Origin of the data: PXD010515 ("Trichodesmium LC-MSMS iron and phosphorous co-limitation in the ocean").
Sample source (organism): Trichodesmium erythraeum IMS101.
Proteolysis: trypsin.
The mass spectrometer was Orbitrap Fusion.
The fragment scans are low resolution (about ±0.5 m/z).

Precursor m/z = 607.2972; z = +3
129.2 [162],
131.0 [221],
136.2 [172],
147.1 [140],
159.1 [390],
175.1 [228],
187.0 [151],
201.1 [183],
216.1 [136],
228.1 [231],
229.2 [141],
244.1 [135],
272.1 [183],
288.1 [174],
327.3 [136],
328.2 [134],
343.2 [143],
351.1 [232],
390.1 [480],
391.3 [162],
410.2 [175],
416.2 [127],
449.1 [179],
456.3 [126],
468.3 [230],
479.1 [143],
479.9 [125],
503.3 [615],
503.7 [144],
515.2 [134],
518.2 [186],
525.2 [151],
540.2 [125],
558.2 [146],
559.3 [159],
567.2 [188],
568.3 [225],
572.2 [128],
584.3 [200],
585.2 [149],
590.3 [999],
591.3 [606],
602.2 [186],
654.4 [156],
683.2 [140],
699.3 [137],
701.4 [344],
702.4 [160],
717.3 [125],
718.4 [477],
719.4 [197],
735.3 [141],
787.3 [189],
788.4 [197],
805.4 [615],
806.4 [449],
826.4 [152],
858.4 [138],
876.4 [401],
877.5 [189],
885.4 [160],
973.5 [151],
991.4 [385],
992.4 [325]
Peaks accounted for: 175.1 -> y1 | 390.1 -> y3 | 503.3 -> y4 | 590.3 -> y5 | 718.4 -> y6 | 805.4 -> y7 | 876.4 -> y8 | 991.4 -> y9 | 159.1 -> b2 | 272.1 -> b3 | 602.2 -> b6 | 572.2 -> y5-H2O | 701.4 -> y6-NH3 | 788.4 -> y7-NH3 | 699.3 -> b7-NH3 | 131.0 -> a2 | 244.1 -> a3 | 391.3 -> y3+i | 702.4 -> y6-NH3+i | 719.4 -> y6+i | 877.5 -> y8+i
Hits:
#1 SALNDTNIDASQSLSQR	99%
Modified residues: none
Chemical formula: C72H122N24O31
Calculated monoisotopic mass: 1818.8708 Da
Precursor error: -0.6 ppm
Explained intensity: 47%
Source protein: von Willebrand factor, type A (Tery_1244, Q116I2)
Protein positions: 7-23
Organism: Trichodesmium erythraeum
Neutral mass: 1818.870 Da
Residues whose order the peaks leave open: S1-A2, N4-T6, N7-I8, S15-Q16